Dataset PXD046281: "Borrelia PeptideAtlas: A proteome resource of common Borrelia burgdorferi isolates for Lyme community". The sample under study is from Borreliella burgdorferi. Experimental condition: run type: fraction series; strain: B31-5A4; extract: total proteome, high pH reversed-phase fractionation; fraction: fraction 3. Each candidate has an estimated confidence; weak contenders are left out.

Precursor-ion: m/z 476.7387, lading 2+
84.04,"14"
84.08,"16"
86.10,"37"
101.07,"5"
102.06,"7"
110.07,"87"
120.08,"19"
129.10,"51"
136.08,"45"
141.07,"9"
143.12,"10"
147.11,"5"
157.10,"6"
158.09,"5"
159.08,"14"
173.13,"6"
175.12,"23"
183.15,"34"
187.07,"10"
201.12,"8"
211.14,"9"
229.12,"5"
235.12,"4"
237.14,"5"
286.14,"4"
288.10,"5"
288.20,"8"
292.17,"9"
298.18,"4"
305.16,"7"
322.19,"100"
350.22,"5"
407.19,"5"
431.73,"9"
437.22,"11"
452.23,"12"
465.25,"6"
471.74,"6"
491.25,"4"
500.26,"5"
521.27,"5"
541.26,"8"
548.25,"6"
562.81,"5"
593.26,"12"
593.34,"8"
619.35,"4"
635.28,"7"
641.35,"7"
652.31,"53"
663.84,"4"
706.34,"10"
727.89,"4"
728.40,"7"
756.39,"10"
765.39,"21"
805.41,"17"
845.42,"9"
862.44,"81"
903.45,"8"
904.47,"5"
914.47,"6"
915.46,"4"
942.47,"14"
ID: no confident match
Measured neutral mass: 951.463 Da